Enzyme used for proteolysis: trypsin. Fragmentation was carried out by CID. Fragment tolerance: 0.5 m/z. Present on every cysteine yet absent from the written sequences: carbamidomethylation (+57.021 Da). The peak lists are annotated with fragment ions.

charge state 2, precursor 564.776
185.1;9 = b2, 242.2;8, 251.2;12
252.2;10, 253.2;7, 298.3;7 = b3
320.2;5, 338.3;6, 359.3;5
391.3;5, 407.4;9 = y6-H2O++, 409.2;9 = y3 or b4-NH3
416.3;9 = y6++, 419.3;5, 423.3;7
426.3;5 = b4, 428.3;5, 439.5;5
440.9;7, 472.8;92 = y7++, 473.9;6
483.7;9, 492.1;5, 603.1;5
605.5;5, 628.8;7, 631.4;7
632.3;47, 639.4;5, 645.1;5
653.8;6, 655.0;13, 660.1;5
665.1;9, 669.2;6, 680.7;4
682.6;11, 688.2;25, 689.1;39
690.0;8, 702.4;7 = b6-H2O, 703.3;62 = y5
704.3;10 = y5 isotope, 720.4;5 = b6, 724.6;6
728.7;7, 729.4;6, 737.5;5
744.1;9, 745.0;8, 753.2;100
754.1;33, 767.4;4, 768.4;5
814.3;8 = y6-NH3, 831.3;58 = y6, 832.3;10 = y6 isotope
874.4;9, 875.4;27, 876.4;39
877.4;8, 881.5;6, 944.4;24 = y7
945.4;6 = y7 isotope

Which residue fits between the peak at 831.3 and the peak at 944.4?
The two peaks differ by 113.1; this matches leucine or isoleucine (L/I), residue mass 113.1.

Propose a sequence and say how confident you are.
ALIQFM[+15.9949]M[+15.9949]DK (fairly high, 95%)

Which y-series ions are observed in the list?
y5, y6 and y7.

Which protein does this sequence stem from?
Serine--tRNA ligase (serS, Q6MRK1, Bdellovibrio bacteriovorus), residues 183 to 191.

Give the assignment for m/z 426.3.
The peak at m/z 426.3 is the ion b4, which here means the first 4 residues (ALIQ), charge 1+.

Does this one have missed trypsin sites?
There are none.